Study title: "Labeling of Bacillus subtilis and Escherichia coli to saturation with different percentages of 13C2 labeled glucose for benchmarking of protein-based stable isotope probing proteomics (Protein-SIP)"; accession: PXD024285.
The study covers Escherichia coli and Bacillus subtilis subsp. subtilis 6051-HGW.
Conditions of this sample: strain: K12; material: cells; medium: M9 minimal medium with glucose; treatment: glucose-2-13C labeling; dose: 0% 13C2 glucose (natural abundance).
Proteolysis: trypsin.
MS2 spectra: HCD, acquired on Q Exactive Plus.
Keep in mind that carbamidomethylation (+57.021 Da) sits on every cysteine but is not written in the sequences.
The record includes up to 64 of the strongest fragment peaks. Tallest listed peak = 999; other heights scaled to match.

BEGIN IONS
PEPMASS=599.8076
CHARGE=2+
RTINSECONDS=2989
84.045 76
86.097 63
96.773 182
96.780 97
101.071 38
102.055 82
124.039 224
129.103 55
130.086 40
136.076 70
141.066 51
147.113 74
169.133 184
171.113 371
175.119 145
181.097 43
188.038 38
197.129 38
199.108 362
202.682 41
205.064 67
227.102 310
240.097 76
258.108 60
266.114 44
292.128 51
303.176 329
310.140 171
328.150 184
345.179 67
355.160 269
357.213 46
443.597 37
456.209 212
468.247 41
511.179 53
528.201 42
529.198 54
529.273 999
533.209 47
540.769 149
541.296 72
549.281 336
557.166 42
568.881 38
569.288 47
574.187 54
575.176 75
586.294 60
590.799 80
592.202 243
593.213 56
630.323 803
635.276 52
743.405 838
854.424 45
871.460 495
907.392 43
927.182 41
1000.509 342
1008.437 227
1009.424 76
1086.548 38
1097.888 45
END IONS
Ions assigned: 175.119 y1, 303.176 y2, 529.273 y4, 630.323 y5, 743.405 y6, 871.460 y7, 1000.509 y8, 549.281 y9++, 199.108 b2, 328.150 b3, 456.209 b4, 569.288 b5, 854.424 y7-NH3, 540.769 y9-NH3++, 181.097 b2-H2O, 310.140 b3-H2O, 171.113 a2, 541.296 a5, 590.799 precursor-H2O++, 227.102 int PE, 240.097 int EQ-H2O, 258.108 int EQ, 355.160 int PEQ, 468.247 int PEQL, 84.045 immonium E-H2O, 86.097 immonium L/I, 101.071 immonium Q, 102.055 immonium E
Leading candidate: TPEQLTPEQR
Reliability: high
Chemical formula: C50H83N15O19 | Calculated mass: 1197.5990 Da | Organism: Escherichia coli | Precursor neutral mass: 1197.601 Da